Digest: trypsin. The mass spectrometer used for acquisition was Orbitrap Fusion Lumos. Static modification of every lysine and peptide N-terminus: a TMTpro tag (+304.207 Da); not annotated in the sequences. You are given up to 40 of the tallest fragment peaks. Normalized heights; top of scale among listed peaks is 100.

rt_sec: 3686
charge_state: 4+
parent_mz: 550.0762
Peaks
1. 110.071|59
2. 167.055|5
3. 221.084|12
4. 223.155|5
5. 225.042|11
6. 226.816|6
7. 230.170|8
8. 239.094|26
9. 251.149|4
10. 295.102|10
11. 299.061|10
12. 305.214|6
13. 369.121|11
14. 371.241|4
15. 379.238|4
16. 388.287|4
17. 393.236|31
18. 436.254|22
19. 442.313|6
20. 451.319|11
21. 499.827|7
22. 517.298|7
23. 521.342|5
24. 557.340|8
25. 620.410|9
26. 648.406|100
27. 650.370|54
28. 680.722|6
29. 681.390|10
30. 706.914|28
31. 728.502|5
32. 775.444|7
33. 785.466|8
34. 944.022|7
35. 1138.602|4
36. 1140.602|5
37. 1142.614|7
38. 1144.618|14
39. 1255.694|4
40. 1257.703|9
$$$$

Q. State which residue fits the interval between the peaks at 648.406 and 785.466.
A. The two peaks differ by 137.060; this matches histidine (H), residue mass 137.059.

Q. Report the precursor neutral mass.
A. M = (m/z − 1.00728) × 4 = 2196.276 Da.

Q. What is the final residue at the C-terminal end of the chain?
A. Lysine (K).

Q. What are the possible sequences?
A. MLVHLGEDDKK
Conf.: almost certain, 99%
Other candidates: none

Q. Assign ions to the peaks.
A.
* 648.406 = b3
* 110.071 = Imm-H
* 650.370 = y6^2+
* 393.236 = b4^2+
* 706.914 = y7^2+
* 436.254 = b1
* 451.319 = y1
* 620.410 = a3
* 557.340 = y4^2+
* 785.466 = b4
* 499.827 = y3^2+
* 775.444 = y8^2+
* 517.298 = y8^3+
* 442.313 = y2^2+
* 305.214 = intact tag
* 521.342 = a2
* 223.155 = internal HL-CO
* 251.149 = internal HL

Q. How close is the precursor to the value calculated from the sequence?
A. Calculated m/z: 550.0762; error: -0.1 ppm.

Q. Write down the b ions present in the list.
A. b1, b3 and b4.